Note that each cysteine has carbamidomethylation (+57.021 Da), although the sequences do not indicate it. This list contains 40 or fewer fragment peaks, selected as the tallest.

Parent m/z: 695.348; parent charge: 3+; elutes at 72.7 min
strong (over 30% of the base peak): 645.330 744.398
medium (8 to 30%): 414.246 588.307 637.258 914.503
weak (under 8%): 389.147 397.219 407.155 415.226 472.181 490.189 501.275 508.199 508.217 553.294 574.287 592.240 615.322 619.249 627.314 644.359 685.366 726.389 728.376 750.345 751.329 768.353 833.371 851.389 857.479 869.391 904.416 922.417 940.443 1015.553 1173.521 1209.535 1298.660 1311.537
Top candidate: EYNTFITAETGLVGSSPAAR
Estimated confidence: high
Next best: none
PTMs: none; Chemical formula: C91H142N24O32; Share of listed intensity explained: 83%; Bond coverage: 13 of 19; From protein: Vitellogenin (LOC115192166, A0A674F724); Location: 1271-1290; Observed mass: 2083.022 Da
Annotation: {"y4": 414.25, "y5 +S": 501.28, "y6 +S": 588.31, "y7 +G": 645.33, "y8 +V": 744.40, "y9 +L": 857.48, "y10 +G": 914.50, "y11 +T": 1015.55, "b3 +EYN": 407.16, "b4 +T": 508.20, "b6 +FI": 768.35, "b7 +T": 869.39, "b8 +A": 940.44, "y4-NH3": 397.22, "y7-H2O": 627.31, "y8-H2O": 726.39, "y14-H2O": 1298.66, "b3-H2O": 389.15, "b4-H2O": 490.19, "b5-H2O": 637.26, "b6-H2O": 750.35, "b6-NH3": 751.33, "b7-H2O": 851.39, "b8-H2O": 922.42, "b11-H2O": 1209.54}

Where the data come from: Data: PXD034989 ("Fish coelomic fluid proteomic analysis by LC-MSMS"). Digestion protease: trypsin. The mass spectrometer was timsTOF Pro.